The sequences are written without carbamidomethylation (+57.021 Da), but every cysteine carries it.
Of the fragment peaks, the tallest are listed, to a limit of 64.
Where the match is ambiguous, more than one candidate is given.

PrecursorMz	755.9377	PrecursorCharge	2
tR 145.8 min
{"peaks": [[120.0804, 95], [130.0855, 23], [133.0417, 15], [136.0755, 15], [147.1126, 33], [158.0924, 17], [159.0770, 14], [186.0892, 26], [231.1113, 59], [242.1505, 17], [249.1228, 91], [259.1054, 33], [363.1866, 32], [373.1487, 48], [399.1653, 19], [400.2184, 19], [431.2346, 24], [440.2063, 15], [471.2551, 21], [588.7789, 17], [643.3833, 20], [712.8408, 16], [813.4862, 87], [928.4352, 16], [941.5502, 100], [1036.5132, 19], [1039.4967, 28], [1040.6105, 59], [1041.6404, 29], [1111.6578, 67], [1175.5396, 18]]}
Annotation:
431.2346	y_4
643.3833	y_6 +LV
813.4862	y_8 +GL
941.5502	y_9 +Q
1040.6105	y_10 +V
1111.6578	y_11 +A
159.0770	b_2 +SA
400.2184	b_4 +LQ
471.2551	b_5 +A
158.0924	y_1-NH3
ID: SALQAVQGLLVAQGR
Match confidence: 99%
Mods: none | Theoretical neutral mass: 1509.8627 Da | Precursor mass error: -1.2 ppm | Matched intensity: 39% | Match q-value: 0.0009 | Organism: Homo sapiens | Measured neutral mass: 1509.861 Da | Cleavage: one end was not made by the enzyme | Order taken from the database: S1-A2, L3-Q4, G8-L9, L10-V11, A12-R15

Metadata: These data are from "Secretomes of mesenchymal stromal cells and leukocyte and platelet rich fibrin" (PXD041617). Organism(s): Homo sapiens. Protease for the digest: trypsin. The instrument in this experiment was LTQ Orbitrap Elite; ions were fragmented by HCD.